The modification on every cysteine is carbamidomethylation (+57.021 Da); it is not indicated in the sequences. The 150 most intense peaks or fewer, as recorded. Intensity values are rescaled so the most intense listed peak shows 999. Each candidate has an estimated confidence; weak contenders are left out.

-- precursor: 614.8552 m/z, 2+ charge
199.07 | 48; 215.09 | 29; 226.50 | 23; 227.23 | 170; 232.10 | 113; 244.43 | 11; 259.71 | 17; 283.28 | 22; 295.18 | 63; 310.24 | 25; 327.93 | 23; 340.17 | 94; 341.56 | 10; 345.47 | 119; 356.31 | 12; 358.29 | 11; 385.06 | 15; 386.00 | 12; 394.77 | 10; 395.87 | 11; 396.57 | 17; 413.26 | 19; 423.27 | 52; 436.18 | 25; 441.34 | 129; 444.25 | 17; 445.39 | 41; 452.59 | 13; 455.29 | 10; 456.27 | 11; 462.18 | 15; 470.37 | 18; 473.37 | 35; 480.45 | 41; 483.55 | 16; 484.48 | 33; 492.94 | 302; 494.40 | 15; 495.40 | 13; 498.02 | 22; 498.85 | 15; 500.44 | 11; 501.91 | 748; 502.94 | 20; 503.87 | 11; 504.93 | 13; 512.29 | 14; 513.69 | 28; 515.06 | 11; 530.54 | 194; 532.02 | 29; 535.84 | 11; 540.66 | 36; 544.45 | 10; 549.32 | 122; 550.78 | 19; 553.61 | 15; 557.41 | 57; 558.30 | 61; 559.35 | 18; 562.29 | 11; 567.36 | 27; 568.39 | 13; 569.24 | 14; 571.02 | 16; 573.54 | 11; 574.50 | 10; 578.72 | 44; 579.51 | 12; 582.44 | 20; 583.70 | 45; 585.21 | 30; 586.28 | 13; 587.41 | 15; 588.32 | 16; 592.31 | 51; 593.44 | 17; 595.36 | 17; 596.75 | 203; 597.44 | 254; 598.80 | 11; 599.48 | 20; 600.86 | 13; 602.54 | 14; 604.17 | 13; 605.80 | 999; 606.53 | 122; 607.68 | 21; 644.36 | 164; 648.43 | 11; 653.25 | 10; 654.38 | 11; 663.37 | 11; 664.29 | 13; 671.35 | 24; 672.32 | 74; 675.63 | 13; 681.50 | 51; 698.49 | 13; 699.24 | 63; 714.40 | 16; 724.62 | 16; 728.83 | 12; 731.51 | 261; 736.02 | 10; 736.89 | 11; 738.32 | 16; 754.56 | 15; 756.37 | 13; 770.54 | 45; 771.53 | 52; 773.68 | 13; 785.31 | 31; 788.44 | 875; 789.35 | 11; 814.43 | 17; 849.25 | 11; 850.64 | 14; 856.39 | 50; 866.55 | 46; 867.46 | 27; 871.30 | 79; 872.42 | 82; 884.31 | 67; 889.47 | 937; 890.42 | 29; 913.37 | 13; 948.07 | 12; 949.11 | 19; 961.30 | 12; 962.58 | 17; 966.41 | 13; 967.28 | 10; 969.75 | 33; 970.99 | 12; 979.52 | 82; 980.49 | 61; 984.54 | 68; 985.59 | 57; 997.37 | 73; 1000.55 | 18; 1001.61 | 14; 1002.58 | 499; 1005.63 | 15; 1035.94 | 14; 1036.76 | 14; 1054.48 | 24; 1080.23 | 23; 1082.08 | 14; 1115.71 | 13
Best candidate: ILLTGSNGQLGR
Reliability: 99%
Modifications: none
Bonds covered: 10 of 11
Order taken from the database: none
Marked peaks: 232.10 (y2); 345.47 (y3); 473.37 (y4); 530.54 (y5); 644.36 (y6); 731.51 (y7); 788.44 (y8); 889.47 (y9); 1002.58 (y10); 501.91 (y10++); 227.23 (b2); 340.17 (b3); 441.34 (b4); 1054.48 (b11); 215.09 (y2-NH3); 770.54 (y8-H2O); 872.42 (y9-NH3); 984.54 (y10-H2O); 492.94 (y10-H2O++); 549.32 (y11-H2O++); 423.27 (b4-H2O); 480.45 (b5-H2O); 567.36 (b6-H2O); 681.50 (b7-H2O); 866.55 (b9-H2O); 979.52 (b10-H2O); 199.07 (a2); 557.41 (a6); 605.80 (p-H2O++); 568.39 (b6-H2O isotope); 789.35 (y8 isotope); 890.42 (y9 isotope)

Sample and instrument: Organisms in this study: Acetobacterium wieringae and Anaerotignum neopropionicum DSM 3847. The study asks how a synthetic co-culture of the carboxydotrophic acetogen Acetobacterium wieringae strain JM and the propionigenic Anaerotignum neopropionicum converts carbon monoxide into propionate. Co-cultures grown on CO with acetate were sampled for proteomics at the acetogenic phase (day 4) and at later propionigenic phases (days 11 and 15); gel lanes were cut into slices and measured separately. Recorded for this sample: strain: Acetobacterium wieringae strain JM + Anaerotignum neopropionicum DSM 3847; material: cell pellet; treatment: carbon monoxide with 20 mM acetate; medium: basal medium with 1 mM formate, 0.1 g/L yeast extract, 20 mM acetate, CO/N2/CO2 (50:30:20) headspace; time: day 15; extract: SDS lysate, in-gel trypsin digest; fraction: gel slice 3. Protease used: trypsin. Spectra from LTQ Orbitrap, fragmentation method CID. Fragment m/z values are accurate only to about 0.5.